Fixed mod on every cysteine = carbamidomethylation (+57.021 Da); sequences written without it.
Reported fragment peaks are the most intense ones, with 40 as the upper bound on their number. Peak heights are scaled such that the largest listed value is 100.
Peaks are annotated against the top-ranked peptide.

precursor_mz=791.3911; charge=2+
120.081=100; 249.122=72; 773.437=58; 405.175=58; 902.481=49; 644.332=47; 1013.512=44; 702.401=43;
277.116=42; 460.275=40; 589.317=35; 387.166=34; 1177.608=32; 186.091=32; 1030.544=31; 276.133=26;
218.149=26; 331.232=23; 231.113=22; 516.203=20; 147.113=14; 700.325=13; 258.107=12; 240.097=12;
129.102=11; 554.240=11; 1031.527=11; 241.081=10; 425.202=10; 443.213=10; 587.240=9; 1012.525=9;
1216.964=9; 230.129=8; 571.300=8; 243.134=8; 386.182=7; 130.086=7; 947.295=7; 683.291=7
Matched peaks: y1 +K at 147.113, y2 +A at 218.149, y3 +L at 331.232, y4 +E at 460.275, y5 +E at 589.317, y6 +L at 702.401, y7 +A at 773.437, y8 +E at 902.481, y9 +Q at 1030.544, y10 +F at 1177.608, b2 +FE at 277.116, b3 +Q at 405.175, y1-18 at 129.102, y1-17 at 130.086, y5-18 at 571.300, y9-18 at 1012.525, y9-17 at 1013.512, y11-18^2+ at 644.332, b3-18 at 387.166, a2 at 249.122, internal EQ-18 at 240.097, internal LE at 243.134, internal EQ at 258.107, internal QF at 276.133, internal EALE at 443.213, imm. F at 120.081
Suggested sequence: FEQFQEALEELAK (very high, 99%)
Modified residues: none
Chemical formula: C72H108N16O24
Precursor mass error: -2.9 ppm
Share of listed intensity explained: 83%
Cleavages seen: 11 of 12
From protein: Tubulin polymerization-promoting protein (TPPP, O94811)
Species: Homo sapiens

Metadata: Sample: Homo sapiens. The spectra were recorded with HCD fragmentation.